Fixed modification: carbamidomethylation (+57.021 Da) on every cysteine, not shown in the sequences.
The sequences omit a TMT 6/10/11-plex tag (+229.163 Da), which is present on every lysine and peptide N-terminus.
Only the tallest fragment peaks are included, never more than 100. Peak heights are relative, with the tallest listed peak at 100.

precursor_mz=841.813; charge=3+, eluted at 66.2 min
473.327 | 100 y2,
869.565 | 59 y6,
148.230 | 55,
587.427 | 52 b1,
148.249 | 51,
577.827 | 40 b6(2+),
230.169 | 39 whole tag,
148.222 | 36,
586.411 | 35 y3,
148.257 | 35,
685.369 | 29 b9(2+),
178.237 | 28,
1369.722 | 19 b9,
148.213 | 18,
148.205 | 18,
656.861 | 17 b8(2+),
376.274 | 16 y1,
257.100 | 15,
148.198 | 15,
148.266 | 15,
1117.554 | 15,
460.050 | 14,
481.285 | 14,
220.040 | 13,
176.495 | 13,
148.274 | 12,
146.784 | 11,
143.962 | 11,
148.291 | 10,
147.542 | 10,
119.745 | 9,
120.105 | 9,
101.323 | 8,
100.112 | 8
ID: KPPEEDSAGPSTPSVLPK
Posterior probability: 90%
PTMs: only the fixed ones
Cleavages seen: 8 of 17
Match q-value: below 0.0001
Residues the ladder does not order: P2-D6, S7-A8, P10-T12, P13-V15

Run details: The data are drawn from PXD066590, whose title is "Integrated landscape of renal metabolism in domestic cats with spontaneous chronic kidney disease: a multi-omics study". The sample was taken from Felis catus. Sample conditions: material: kidney cortex. The protease used was trypsin. MS/MS acquired on Orbitrap Fusion Lumos.